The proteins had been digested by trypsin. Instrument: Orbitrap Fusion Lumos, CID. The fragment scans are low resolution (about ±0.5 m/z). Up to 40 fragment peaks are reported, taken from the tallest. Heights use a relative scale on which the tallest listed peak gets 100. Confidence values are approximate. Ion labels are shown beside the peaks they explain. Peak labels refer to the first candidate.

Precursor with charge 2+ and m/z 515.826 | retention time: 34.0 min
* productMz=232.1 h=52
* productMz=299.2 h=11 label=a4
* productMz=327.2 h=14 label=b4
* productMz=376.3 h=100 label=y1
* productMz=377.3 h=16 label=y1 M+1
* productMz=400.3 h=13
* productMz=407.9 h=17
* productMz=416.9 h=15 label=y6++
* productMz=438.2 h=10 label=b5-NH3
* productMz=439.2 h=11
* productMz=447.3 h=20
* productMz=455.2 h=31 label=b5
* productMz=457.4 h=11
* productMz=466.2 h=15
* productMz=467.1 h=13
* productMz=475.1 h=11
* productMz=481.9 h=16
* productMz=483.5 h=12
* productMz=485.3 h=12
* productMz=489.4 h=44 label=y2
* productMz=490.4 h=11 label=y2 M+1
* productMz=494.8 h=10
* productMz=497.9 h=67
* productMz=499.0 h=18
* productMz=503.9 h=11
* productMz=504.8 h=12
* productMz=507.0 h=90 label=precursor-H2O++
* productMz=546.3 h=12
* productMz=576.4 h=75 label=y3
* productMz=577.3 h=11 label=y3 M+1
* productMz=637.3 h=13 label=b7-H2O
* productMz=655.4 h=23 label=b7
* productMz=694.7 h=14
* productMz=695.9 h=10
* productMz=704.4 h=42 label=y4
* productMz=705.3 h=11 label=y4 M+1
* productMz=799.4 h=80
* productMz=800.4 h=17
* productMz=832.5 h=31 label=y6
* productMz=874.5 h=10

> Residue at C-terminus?
Lysine, K.

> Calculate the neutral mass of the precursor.
The m/z less the proton mass (1.00728), all multiplied by 2, is 1029.637 Da.

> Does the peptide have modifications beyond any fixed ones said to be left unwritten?
Yes, report a TMT 6/10/11-plex tag on K8.

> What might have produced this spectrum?
VVGAQSLK(tmt)
P(correct): 0.99
Not ruled out: n/a

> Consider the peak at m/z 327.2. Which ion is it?
The signal at m/z 327.2 corresponds to b4, namely the first 4 residues (VVGA), charge 1+.

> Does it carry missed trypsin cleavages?
No missed sites.